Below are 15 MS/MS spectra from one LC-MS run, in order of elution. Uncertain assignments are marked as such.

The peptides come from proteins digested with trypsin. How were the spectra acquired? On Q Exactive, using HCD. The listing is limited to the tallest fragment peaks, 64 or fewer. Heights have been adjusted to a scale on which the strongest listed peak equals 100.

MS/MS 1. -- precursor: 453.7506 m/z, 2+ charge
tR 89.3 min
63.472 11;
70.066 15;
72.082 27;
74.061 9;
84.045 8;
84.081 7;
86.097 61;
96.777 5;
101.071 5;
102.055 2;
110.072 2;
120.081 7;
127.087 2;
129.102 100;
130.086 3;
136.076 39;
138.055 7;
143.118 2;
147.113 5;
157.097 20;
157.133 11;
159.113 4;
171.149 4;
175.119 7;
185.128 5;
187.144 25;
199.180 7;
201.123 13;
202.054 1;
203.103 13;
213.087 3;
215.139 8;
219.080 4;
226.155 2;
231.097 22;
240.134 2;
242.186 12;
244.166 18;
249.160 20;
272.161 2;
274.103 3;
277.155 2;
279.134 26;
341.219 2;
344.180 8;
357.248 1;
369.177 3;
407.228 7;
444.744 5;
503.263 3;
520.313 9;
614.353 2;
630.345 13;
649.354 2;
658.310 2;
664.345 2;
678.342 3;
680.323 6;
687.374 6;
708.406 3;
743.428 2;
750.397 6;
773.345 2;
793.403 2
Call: GVTEIKPY
Assignment confidence: fairly confident
Calculated monoisotopic mass: 905.4858 Da
Mass error: +0.9 ppm
Neutral mass: 905.487 Da
Assigned peaks: {"y2": 279.134, "y3": 407.228, "y4": 520.313, "y5": 649.354, "y6": 750.397, "b2": 157.097, "b3-18": 240.134, "b4-18": 369.177, "a2": 129.102, "prec-18^2": 444.744, "int. VT": 201.123, "int. TE-28": 203.103, "int. TE-18": 213.087, "int. KP": 226.155, "int. TE": 231.097, "int. IK": 242.186, "int. TEI": 344.180, "imm(P)": 70.066, "imm(V)": 72.082, "imm(T)": 74.061, "imm(E-18)": 84.045, "imm(K-17)": 84.081, "imm(L/I)": 86.097, "imm(E)": 102.055, "imm(Y)": 136.076}

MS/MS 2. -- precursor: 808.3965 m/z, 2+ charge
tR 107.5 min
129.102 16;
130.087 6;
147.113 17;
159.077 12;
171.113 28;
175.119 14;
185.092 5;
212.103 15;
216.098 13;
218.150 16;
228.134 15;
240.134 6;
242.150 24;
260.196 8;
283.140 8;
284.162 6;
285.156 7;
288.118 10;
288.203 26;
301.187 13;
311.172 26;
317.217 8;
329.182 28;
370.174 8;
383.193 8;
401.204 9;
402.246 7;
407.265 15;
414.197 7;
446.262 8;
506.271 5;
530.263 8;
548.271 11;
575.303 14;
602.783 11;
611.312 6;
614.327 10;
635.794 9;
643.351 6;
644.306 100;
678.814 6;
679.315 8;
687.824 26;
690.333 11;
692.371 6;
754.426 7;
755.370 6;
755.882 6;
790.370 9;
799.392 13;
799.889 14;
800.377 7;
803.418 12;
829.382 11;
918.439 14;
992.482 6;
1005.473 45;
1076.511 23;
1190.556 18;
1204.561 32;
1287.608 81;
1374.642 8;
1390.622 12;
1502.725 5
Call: IGASPNASDLDEEVAK
Assignment confidence: confident
Calculated monoisotopic mass: 1614.7737 Da
Mass error: +2.9 ppm
Neutral mass: 1614.778 Da
Assigned peaks: {"y1": 147.113, "y2": 218.150, "y3": 317.217, "y4": 446.262, "y5": 575.303, "y6": 690.333, "y7": 803.418, "y8": 918.439, "y9": 1005.473, "y10": 1076.511, "y11": 1190.556, "y12": 1287.608, "y12^2": 644.306, "y13": 1374.642, "y13^2": 687.824, "b2": 171.113, "b3": 242.150, "b4": 329.182, "b7": 611.312, "y1-18": 129.102, "y1-17": 130.087, "y12-17^2": 635.794, "y13-18^2": 678.814, "y13-17^2": 679.315, "b4-18": 311.172, "a4": 301.187, "prec-18^2": 799.392, "prec-17^2": 799.889, "int. AS": 159.077, "int. SP": 185.092, "int. PN": 212.103, "int. GAS": 216.098, "int. PNA": 283.140, "int. ASPN": 370.174}

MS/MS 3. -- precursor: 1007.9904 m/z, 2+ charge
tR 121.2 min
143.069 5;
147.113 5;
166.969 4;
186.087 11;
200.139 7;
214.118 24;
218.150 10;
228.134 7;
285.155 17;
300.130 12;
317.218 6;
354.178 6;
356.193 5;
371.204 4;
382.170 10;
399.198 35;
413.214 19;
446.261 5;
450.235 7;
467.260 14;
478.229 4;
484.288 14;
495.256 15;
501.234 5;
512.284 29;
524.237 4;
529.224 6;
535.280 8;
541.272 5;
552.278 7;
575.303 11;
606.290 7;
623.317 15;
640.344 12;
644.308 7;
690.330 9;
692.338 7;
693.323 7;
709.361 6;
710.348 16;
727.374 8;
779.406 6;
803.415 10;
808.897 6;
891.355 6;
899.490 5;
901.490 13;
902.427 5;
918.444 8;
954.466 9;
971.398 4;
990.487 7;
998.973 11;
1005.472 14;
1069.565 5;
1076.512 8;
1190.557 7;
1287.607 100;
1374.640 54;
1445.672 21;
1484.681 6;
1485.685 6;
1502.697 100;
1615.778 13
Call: VNANIGASPNASDLDEEVAK picked at isotope +1
Assignment confidence: confident
Calculated monoisotopic mass: 2012.9651 Da
Neutral mass: 2013.966 Da (M+1 peak)
Assigned peaks: {"y1": 147.113, "y2": 218.150, "y3": 317.218, "y4": 446.261, "y5": 575.303, "y6": 690.330, "y7": 803.415, "y8": 918.444, "y9": 1005.472, "y10": 1076.512, "y11": 1190.557, "y12": 1287.607, "y12^2": 644.308, "y13": 1374.640, "y14": 1445.672, "y15": 1502.697, "y16": 1615.778, "b2": 214.118, "b3": 285.155, "b4": 399.198, "b5": 512.284, "b7": 640.344, "b8": 727.374, "y2-18": 200.139, "y15-18": 1484.681, "b4-17": 382.170, "b5-17": 495.256, "b6-17": 552.278, "b7-17": 623.317, "b8-18": 709.361, "b8-17": 710.348, "a4": 371.204, "a5": 484.288, "prec-17^2": 998.973, "int. NA": 186.087, "int. NI": 228.134, "int. NAN": 300.130, "int. ANIG": 356.193, "int. NANI": 413.214, "y15-18 iso1": 1485.685}

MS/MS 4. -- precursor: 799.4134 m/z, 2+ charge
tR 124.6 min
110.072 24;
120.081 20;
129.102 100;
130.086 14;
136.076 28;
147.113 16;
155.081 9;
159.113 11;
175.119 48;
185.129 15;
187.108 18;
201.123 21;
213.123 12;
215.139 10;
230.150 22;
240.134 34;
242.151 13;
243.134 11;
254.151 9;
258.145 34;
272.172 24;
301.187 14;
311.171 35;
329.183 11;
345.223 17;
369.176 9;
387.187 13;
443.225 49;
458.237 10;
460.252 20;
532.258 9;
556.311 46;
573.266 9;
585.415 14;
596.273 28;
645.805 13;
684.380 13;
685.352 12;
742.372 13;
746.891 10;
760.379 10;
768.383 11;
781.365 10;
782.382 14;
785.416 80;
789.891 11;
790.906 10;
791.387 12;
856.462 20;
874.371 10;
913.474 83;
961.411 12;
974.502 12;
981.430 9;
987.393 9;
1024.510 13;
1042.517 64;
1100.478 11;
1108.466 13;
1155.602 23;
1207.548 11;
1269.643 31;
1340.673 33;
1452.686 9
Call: [Carbamidomethyl]-VTANLEGAPIDDAVR
Assignment confidence: leaning
Neutral mass: 1596.812 Da
Assigned peaks: {"y1": 175.119, "y3": 345.223, "y4": 460.252, "y7": 785.416, "y9": 913.474, "y10": 1042.517, "y11": 1155.602, "y12": 1269.643, "y13": 1340.673, "b2": 258.145, "b3": 329.183, "b4": 443.225, "b5": 556.311, "b6": 685.352, "b7": 742.372, "y7-17": 768.383, "y10-18": 1024.510, "b2-18": 240.134, "b3-18": 311.171, "a1": 129.102, "a2": 230.150, "a3": 301.187, "prec-17^2": 790.906, "int. LE-28": 215.139, "int. LE": 243.134}

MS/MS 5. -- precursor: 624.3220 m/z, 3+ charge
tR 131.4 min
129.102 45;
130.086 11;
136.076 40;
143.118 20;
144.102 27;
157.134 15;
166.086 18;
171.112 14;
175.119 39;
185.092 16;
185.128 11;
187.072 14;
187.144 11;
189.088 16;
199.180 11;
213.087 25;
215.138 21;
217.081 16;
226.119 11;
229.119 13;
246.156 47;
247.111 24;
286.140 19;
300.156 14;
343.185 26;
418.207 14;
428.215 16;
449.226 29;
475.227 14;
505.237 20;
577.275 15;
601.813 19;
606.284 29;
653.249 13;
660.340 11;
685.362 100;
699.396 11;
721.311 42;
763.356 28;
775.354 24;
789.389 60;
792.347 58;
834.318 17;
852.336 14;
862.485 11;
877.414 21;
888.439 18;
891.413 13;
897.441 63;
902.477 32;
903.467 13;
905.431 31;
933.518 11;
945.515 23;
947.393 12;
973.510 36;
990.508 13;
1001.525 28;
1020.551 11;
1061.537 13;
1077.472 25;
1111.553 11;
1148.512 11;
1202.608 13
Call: FREVAGELAPDPLNADR picked at isotope +1
Assignment confidence: fairly confident
Calculated monoisotopic mass: 1868.9381 Da
Neutral mass: 1869.944 Da (M+1 peak)
Assigned peaks: {"y1": 175.119, "y4": 475.227, "y6": 685.362, "y6^2": 343.185, "y8": 897.441, "y8^2": 449.226, "b6": 660.340, "b7": 789.389, "b8": 902.477, "b9": 973.510, "a9": 945.515, "int. EVA": 300.156, "b8 iso1": 903.467}

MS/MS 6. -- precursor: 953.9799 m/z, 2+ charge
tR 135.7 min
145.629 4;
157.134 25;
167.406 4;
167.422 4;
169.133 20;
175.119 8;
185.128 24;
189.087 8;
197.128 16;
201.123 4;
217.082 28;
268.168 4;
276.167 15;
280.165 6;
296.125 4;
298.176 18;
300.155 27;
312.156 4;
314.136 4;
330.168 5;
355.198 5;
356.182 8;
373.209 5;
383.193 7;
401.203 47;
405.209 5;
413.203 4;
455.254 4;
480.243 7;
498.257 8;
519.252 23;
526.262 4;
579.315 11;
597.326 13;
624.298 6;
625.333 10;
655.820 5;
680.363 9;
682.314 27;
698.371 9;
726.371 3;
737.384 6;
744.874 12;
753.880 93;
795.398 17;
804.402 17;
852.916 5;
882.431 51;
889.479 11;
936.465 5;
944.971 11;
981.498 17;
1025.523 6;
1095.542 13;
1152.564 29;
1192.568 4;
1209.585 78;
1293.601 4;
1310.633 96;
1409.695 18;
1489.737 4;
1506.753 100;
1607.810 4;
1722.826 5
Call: ALDTPVTGGNVSLYNETR
Assignment confidence: confident
Calculated monoisotopic mass: 1905.9432 Da
Mass error: +1.1 ppm
Neutral mass: 1905.945 Da
Assigned peaks: {"y1": 175.119, "y2": 276.167, "y3": 405.209, "y4": 519.252, "y5": 682.314, "y6": 795.398, "y7": 882.431, "y8": 981.498, "y9": 1095.542, "y10": 1152.564, "y11": 1209.585, "y12": 1310.633, "y12^2": 655.820, "y13": 1409.695, "y14": 1506.753, "y14^2": 753.880, "y15": 1607.810, "y15^2": 804.402, "y16": 1722.826, "b2": 185.128, "b3": 300.155, "b4": 401.203, "b5": 498.257, "b6": 597.326, "b7": 698.371, "b11": 1025.523, "y11-17": 1192.568, "y12-17": 1293.601, "y14-17": 1489.737, "y14-18^2": 744.874, "y16-18^2": 852.916, "b4-18": 383.193, "b5-18": 480.243, "b6-18": 579.315, "b7-18": 680.363, "b8-18": 737.384, "a2": 157.134, "a4": 373.209, "prec-18^2": 944.971, "int. PV-28": 169.133, "int. DT-28": 189.087, "int. PV": 197.128, "int. VT": 201.123, "int. DT": 217.082, "int. TPV-18": 280.165, "int. DTP-18": 296.125, "int. TPV": 298.176, "int. LDT-18": 312.156, "int. DTP": 314.136, "int. LDT": 330.168, "int. PVTG": 355.198, "int. DTPV": 413.203, "int. PVTGGN": 526.262}

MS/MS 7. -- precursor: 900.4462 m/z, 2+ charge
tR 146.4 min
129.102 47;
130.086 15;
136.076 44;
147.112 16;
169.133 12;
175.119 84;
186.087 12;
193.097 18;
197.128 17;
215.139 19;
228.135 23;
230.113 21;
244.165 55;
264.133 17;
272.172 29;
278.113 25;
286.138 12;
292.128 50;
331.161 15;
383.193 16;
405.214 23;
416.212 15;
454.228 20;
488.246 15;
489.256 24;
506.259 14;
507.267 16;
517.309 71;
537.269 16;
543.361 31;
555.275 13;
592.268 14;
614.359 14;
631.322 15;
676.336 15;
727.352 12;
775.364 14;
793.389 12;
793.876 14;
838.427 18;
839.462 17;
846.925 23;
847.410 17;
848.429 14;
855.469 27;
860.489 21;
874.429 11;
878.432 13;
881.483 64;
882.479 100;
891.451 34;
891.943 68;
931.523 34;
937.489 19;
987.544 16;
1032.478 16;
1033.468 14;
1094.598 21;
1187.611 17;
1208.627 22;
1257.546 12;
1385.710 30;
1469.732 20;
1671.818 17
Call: KSDGGFNYATTDLAAIR
Assignment confidence: confident
Calculated monoisotopic mass: 1798.8850 Da
Mass error: -4.0 ppm
Neutral mass: 1798.878 Da
Assigned peaks: {"y1": 175.119, "y5": 543.361, "y8": 860.489, "y9": 931.523, "y10": 1094.598, "y11": 1208.627, "y14": 1469.732, "y16": 1671.818, "b3": 331.161, "b6": 592.268, "b12": 1257.546, "prec-18^2": 891.451, "prec-17^2": 891.943, "imm(Y)": 136.076}

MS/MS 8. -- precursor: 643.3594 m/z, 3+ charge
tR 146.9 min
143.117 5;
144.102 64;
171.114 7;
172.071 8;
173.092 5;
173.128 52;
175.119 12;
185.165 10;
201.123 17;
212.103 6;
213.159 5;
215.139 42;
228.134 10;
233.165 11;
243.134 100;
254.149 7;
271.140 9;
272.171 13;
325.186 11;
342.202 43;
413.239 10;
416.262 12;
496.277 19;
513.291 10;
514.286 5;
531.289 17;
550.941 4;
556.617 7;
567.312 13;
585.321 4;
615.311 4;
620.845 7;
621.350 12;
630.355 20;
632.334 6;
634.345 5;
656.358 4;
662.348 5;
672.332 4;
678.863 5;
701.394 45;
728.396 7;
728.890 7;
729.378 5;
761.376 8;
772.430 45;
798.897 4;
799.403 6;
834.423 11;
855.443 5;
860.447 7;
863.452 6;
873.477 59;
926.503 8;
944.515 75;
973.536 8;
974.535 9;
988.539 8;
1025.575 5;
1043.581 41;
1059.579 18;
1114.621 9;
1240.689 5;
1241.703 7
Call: SLGNVVDPAVLVEGGKNEK picked at isotope +3
Assignment confidence: leaning
Other possibilities: SLGN[Deamidated]VVDPAVLVEGGKNEK picked at isotope +2 (doubtful)
Neutral mass: 1927.056 Da (M+3 peak)
Assigned peaks (top candidate): {"y6": 632.334, "y7": 761.376, "y8": 860.447, "y9": 973.536, "y12": 1240.689, "y12^2": 620.845, "b2": 201.123, "y6-17": 615.311, "a2": 173.128, "y12^2 iso1": 621.350, "y9 iso1": 974.535, "y12 iso1": 1241.703}

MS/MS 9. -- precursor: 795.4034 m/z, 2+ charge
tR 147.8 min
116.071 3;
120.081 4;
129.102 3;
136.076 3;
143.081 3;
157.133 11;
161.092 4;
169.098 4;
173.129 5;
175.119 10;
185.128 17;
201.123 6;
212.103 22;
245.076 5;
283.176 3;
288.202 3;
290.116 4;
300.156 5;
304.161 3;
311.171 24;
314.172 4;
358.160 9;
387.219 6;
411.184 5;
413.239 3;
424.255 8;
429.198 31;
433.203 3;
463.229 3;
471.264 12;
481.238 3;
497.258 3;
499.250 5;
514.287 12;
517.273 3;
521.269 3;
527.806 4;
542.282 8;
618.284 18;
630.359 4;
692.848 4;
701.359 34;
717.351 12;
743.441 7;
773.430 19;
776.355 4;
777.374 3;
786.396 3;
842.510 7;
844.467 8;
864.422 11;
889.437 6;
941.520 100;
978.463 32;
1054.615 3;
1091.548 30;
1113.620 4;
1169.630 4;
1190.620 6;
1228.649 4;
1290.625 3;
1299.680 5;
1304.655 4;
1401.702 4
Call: STPNVINFVGAE[Carbamidomethyl]ER
Assignment confidence: tentative
Neutral mass: 1588.792 Da
Assigned peaks: {"y1": 175.119, "y2": 304.161, "y5": 618.284, "y6": 717.351, "y7": 864.422, "y8": 978.463, "y9": 1091.548, "y10": 1190.620, "y11": 1304.655, "y12": 1401.702, "y12^2": 701.359, "b5": 499.250, "y12-17^2": 692.848, "b5-18": 481.238, "a2": 161.092, "prec-18^2": 786.396, "int. PNV": 311.171, "int. PNVI": 424.255, "imm(F)": 120.081}

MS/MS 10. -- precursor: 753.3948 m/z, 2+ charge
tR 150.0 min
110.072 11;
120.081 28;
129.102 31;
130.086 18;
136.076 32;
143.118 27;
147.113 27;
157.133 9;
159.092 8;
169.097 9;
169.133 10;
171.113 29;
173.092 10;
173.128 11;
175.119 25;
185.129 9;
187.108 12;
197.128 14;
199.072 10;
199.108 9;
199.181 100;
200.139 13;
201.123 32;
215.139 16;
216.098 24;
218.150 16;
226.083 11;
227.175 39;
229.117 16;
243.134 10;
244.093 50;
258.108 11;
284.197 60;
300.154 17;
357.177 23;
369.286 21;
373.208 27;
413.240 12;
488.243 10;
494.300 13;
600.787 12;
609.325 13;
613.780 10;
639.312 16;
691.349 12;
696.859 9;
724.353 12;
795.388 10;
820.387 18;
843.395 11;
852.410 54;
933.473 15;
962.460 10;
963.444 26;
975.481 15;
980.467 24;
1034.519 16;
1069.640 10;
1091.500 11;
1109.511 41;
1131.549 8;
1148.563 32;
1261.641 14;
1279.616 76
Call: IIGLEQGADDYLAK
Assignment confidence: confident
Calculated monoisotopic mass: 1504.7773 Da
Mass error: -1.5 ppm
Neutral mass: 1504.775 Da
Assigned peaks: {"y1": 147.113, "y2": 218.150, "y4": 494.300, "y5": 609.325, "y6": 724.353, "y7": 795.388, "y8": 852.410, "y9": 980.467, "y10": 1109.511, "y12": 1279.616, "y13^2": 696.859, "b2": 227.175, "b3": 284.197, "y1-18": 129.102, "y1-17": 130.086, "y2-18": 200.139, "y2-17": 201.123, "y9-18": 962.460, "y9-17": 963.444, "y10-18": 1091.500, "a2": 199.181, "int. IG-28": 143.118, "int. LA-28": 157.133, "int. IG": 171.113, "int. LA": 185.129, "int. LE-28": 215.139, "int. LE": 243.134, "int. GAD": 244.093, "int. EQ": 258.108, "int. GLE": 300.154, "int. IGLE": 413.240, "imm(Y)": 136.076}

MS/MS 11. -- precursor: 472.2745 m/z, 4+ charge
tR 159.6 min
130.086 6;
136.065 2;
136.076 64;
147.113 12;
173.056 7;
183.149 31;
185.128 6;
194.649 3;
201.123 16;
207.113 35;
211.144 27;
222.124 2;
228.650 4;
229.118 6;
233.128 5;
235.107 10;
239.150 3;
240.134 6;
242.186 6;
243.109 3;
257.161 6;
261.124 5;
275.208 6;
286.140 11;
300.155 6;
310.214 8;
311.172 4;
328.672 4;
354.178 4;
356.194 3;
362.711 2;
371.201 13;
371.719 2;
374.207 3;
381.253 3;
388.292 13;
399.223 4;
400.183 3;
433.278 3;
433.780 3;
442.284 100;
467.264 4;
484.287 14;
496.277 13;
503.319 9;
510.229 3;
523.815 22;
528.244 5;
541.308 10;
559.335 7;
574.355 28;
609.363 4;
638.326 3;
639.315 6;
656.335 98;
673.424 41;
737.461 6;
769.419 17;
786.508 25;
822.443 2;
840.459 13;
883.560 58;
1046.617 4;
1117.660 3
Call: K[Methyl]NGGIGDIAYPLVADLKK
Assignment confidence: fairly confident
Calculated monoisotopic mass: 1885.0673 Da
Mass error: +0.8 ppm
Neutral mass: 1885.069 Da
Assigned peaks: {"y1": 147.113, "y2": 275.208, "y3": 388.292, "y3^2": 194.649, "y4": 503.319, "y5": 574.355, "y6": 673.424, "y7": 786.508, "y8": 883.560, "y8^2": 442.284, "y9": 1046.617, "y9^2": 523.815, "y10": 1117.660, "y10^2": 559.335, "b2": 257.161, "b4": 371.201, "b5": 484.287, "b6": 541.308, "b7": 656.335, "b7^2": 328.672, "b8": 769.419, "b9": 840.459, "y1-17": 130.086, "y8-18^2": 433.278, "b2-18": 239.150, "b2-17": 240.134, "b4-17": 354.178, "b5-17": 467.264, "b7-18": 638.326, "b7-17": 639.315, "b9-18": 822.443, "int. GD": 173.056, "int. PL-28": 183.149, "int. IA": 185.128, "int. DI-28": 201.123, "int. AY-28": 207.113, "int. PL": 211.144, "int. DI": 229.118, "int. YP-28": 233.128, "int. AY": 235.107, "int. LK": 242.186, "int. YP": 261.124, "int. IGD": 286.140, "int. DIA": 300.155, "int. PLV": 310.214, "int. YPL": 374.207, "int. PLVA": 381.253, "int. IGDI": 399.223, "int. PLVAD": 496.277, "int. PLVADL": 609.363, "imm(Y)": 136.076, "y8-18^2 iso1": 433.780}

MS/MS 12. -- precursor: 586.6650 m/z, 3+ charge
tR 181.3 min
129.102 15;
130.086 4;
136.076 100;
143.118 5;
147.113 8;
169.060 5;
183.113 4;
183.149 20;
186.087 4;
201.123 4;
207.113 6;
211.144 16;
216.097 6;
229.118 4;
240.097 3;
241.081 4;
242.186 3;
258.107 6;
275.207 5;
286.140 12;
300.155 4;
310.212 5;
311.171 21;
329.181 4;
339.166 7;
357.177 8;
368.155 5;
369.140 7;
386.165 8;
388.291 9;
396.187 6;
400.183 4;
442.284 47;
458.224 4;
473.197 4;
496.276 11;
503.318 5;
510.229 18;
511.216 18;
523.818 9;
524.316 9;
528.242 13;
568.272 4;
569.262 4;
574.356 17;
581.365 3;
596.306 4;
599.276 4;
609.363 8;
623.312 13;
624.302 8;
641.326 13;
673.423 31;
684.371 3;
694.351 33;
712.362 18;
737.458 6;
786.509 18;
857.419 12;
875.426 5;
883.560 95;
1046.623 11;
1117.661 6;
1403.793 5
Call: unidentified
Neutral mass: 1756.973 Da

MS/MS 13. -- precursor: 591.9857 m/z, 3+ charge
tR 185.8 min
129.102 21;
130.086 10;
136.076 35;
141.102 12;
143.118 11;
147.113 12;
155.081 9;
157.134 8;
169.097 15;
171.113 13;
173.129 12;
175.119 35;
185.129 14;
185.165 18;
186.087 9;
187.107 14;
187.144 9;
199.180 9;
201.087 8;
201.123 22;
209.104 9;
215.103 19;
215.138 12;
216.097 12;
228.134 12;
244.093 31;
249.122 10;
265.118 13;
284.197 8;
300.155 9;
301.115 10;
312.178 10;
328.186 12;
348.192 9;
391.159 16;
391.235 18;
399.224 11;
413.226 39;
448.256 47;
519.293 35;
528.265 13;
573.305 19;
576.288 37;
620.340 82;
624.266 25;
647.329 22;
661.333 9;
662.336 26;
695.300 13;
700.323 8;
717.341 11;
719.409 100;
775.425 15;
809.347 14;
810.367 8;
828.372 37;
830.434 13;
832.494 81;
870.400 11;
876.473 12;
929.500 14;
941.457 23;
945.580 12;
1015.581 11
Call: VDLAEGDQILVTAGPFK picked at isotope +1
Assignment confidence: confident
Calculated monoisotopic mass: 1771.9356 Da
Neutral mass: 1772.935 Da (M+1 peak)
Assigned peaks: {"y1": 147.113, "y3": 391.235, "y4": 448.256, "y5": 519.293, "y6": 620.340, "y7": 719.409, "y8": 832.494, "y9": 945.580, "b2": 215.103, "b3": 328.186, "b4": 399.224, "b5": 528.265, "b8": 828.372, "b9": 941.457, "y1-18": 129.102, "y1-17": 130.086, "b8-18": 810.367, "a2": 187.107, "int. GP": 155.081, "int. LA-28": 157.134, "int. VT-28": 173.129, "int. LA": 185.129, "int. AE": 201.087, "int. VT": 201.123, "int. DQ-28": 216.097, "int. DQ": 244.093, "int. DLA": 300.155, "int. GDQ": 301.115}

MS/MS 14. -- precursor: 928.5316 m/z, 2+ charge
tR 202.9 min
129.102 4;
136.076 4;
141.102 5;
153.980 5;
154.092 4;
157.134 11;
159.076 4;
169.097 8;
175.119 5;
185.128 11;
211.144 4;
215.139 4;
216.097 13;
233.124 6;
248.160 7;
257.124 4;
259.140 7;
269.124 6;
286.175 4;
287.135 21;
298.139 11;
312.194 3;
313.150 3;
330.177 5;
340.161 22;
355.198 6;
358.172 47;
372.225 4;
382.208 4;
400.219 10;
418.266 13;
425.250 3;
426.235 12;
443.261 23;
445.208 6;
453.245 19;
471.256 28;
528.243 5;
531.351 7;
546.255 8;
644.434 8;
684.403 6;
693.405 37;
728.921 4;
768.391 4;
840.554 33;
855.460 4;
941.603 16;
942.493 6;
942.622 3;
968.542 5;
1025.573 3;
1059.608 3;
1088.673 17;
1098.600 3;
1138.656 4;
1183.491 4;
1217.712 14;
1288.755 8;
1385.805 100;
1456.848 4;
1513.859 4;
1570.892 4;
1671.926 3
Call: AITGGAPAEFTPVLLGITK
Assignment confidence: confident
Calculated monoisotopic mass: 1855.0455 Da
Mass error: +1.7 ppm
Neutral mass: 1855.049 Da
Assigned peaks: {"y2": 248.160, "y4": 418.266, "y5": 531.351, "y6": 644.434, "y8": 840.554, "y9": 941.603, "y10": 1088.673, "y11": 1217.712, "y12": 1288.755, "y13": 1385.805, "y13^2": 693.405, "y14": 1456.848, "y14^2": 728.921, "y15": 1513.859, "y16": 1570.892, "y17": 1671.926, "b2": 185.128, "b3": 286.175, "b5": 400.219, "b6": 471.256, "b9": 768.391, "y1-18": 129.102, "y13-18^2": 684.403, "b5-18": 382.208, "b6-18": 453.245, "a2": 157.134, "a5": 372.225, "a6": 443.261, "int. AP-28": 141.102, "int. TG": 159.076, "int. AP": 169.097, "int. IT": 215.139, "int. TGG": 216.097, "int. TGGA": 287.135, "int. PAE": 298.139, "int. PAEF": 445.208, "int. PAEFT": 546.255}

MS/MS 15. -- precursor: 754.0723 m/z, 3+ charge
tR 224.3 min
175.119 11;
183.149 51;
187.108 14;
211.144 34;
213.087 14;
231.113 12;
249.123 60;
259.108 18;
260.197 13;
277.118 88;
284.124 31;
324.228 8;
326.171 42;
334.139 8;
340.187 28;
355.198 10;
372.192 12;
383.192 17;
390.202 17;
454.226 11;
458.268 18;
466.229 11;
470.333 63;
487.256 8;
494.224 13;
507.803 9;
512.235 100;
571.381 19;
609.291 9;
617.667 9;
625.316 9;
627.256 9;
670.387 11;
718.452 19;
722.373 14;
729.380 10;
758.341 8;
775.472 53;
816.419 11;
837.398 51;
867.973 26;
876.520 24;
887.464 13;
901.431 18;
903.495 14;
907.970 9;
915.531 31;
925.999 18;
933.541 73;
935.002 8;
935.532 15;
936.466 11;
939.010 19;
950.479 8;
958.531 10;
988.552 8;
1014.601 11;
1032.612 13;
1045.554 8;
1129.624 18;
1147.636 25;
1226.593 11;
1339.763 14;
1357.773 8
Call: EFLPIEGDPIDVGTGFTPLLK picked at isotope +2
Assignment confidence: confident
Calculated monoisotopic mass: 2257.1882 Da
Neutral mass: 2259.195 Da (M+2 peak)
Assigned peaks: {"y2": 260.197, "y4": 470.333, "y5": 571.381, "y6": 718.452, "y7": 775.472, "y8": 876.520, "y9": 933.541, "y10": 1032.612, "y11": 1147.636, "y13": 1357.773, "y18^2": 935.002, "b2": 277.118, "b3": 390.202, "b4": 487.256, "b6": 729.380, "b8": 901.431, "b11": 1226.593, "y9-18": 915.531, "y9-18^2": 458.268, "y10-18": 1014.601, "y10-18^2": 507.803, "y11-18": 1129.624, "y13-18": 1339.763, "y13-18^2": 670.387, "y18-18^2": 925.999, "b2-18": 259.108, "b3-18": 372.192, "a2": 249.123, "int. LP-28": 183.149, "int. LP": 211.144, "int. DP": 213.087, "int. LPI": 324.228, "int. DPI": 326.171, "int. PIE": 340.187, "int. GDPI": 383.192, "int. PIEGD": 512.235, "int. PIEGDP": 609.291}